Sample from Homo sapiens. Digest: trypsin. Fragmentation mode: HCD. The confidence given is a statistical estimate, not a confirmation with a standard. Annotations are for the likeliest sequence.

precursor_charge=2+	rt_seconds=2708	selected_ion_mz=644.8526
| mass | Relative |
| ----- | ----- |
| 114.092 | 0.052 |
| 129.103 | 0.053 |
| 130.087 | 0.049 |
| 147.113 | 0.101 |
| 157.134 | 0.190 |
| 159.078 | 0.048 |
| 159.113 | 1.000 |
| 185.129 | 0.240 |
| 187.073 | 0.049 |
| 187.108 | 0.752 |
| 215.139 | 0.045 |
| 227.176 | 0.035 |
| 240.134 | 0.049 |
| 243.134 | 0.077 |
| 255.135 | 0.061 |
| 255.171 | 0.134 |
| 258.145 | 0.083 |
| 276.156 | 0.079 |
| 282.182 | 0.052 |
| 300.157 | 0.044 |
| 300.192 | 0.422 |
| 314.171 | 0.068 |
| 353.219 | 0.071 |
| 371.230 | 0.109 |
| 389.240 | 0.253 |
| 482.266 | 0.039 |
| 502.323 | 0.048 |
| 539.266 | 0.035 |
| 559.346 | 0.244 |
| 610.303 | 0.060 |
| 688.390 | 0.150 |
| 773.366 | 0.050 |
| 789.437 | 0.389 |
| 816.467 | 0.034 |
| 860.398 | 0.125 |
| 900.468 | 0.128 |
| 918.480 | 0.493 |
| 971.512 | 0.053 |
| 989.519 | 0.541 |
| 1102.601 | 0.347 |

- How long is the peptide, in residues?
  A total of 12 residues.

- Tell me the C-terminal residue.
  Lysine, i.e. K.

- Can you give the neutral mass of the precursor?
  1287.691 Da. Working: subtract the proton mass 1.00728 from the m/z, then multiply by 2.

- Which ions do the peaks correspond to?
  147.11: y1 +K, 276.16: y2 +Q[Deamidated], 389.24: y3 +L, 502.32: y4 +I, 559.35: y5 +G, 688.39: y6 +E, 789.44: y7 +T, 918.48: y8 +E, 989.52: y9 +A, 1102.60: y10 +L, 187.11: b2 +SV, 300.19: b3 +L, 371.23: b4 +A, 900.47: b9, 129.10: y1-H2O, 130.09: y1-NH3, 258.15: y2-H2O, 971.51: y9-H2O, 282.18: b3-H2O, 353.22: b4-H2O, 482.27: b5-H2O, 159.11: a2, 157.13: internal LA-CO, 159.08: internal EG-CO, 185.13: internal LA, 187.07: internal EG, 215.14: internal LQ[Deamidated]-CO, 227.18: internal IL, 243.13: internal LQ[Deamidated], 300.16: internal EGI, 314.17: internal LAE

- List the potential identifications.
  SVLAETEGILQ[Deamidated]K
Estimated confidence: almost certain, 99%

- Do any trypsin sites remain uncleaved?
  There are none.

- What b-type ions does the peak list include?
  b2, b3, b4 and b9.